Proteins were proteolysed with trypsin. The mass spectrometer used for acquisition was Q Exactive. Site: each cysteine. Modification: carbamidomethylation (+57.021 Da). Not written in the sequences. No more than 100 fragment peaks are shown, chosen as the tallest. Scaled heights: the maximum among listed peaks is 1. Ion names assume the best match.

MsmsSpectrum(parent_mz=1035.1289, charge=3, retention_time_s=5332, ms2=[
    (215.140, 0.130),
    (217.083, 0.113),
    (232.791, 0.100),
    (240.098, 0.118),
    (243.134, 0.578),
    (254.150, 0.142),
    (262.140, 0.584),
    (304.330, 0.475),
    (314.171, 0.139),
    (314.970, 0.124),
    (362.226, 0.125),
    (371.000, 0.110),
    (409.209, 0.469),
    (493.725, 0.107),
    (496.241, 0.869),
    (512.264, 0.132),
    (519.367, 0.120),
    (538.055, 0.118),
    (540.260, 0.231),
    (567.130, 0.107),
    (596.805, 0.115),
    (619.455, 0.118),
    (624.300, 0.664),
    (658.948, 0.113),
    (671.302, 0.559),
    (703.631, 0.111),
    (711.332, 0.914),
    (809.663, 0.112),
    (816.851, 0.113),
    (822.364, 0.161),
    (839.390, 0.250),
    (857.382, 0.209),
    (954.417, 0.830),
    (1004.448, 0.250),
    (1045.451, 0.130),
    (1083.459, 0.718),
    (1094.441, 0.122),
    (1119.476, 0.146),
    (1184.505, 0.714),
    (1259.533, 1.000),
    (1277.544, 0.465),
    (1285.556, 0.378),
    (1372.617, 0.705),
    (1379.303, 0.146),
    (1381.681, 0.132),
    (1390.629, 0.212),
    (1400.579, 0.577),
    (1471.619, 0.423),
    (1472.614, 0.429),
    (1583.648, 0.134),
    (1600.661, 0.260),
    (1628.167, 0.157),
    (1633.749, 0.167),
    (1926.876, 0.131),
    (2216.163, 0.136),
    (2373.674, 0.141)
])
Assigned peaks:
215.140,int. TI
217.083,int. DT
243.134,int. IE
262.140,y2
314.171,int. IEA
409.209,y3
493.725,b8-18(2+)
496.241,y4
512.264,a5
540.260,b5
624.300,y6
671.302,b6
711.332,y7
822.364,y8-17
839.390,y8
857.382,b7
954.417,y9
1004.448,b8
1083.459,y10
1119.476,b9
1184.505,y11
1259.533,b11-18
1277.544,b11
1285.556,y12
1372.617,b12-18
1390.629,b12
1400.579,y13
1471.619,y14
1472.614,y14 iso1
1583.648,y15-17
1600.661,y15
Match: MTVAHMWFDGTIIEADTTEDQSGASFDK [very high, 99%]
Theoretical neutral mass: 3102.3587 Da; Matched intensity: 79%; Bonds covered: 20 of 27; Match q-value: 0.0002; Observed mass: 3102.365 Da